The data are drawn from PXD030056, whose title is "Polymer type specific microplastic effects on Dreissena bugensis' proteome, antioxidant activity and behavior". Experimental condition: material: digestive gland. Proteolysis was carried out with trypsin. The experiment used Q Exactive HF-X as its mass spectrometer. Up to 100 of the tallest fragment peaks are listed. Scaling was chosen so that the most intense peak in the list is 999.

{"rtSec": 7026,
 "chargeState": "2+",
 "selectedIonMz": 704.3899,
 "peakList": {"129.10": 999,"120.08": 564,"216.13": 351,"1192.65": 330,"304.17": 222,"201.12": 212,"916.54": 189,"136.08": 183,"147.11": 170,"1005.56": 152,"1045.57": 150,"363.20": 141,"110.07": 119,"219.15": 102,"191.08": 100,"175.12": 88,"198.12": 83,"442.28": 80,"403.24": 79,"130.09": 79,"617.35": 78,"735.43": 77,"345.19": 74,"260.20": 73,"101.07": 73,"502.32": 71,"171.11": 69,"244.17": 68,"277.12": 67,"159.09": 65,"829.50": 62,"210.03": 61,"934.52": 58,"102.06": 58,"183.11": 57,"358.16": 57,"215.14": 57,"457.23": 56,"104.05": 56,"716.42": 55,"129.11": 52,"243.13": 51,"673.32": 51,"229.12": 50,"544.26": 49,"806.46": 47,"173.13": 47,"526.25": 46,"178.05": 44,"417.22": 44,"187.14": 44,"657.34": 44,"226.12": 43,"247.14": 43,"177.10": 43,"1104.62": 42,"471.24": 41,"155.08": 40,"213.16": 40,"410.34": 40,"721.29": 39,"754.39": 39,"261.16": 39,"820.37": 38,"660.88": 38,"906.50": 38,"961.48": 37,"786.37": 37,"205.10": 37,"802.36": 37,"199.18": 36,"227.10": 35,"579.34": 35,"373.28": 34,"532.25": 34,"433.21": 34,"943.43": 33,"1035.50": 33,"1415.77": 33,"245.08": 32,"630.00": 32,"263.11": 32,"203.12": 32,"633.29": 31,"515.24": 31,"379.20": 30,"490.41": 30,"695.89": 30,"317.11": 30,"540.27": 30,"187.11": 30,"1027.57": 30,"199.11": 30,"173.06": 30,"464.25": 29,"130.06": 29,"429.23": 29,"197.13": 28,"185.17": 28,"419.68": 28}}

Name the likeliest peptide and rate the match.
SKFESLVDELIK 0.99

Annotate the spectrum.
147.11 -> y1; 260.20 -> y2; 373.28 -> y3; 502.32 -> y4; 617.35 -> y5; 716.42 -> y6; 829.50 -> y7; 916.54 -> y8; 1045.57 -> y9; 1192.65 -> y10; 660.88 -> y11^2; 216.13 -> b2; 363.20 -> b3; 1035.50 -> b9; 129.10 -> y1-18; 130.09 -> y1-17; 1027.57 -> y9-18; 198.12 -> b2-18; 199.11 -> b2-17; 345.19 -> b3-18; 358.16 -> internal-DEL; 429.23 -> internal-ESLV; 457.23 -> internal-LVDE; 471.24 -> internal-DELI; 102.06 -> imm. E; 120.08 -> imm. F

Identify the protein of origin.
Uncharacterized protein (DPMN_167084, A0A9D4EY43, Dreissena polymorpha), residues 351 to 362.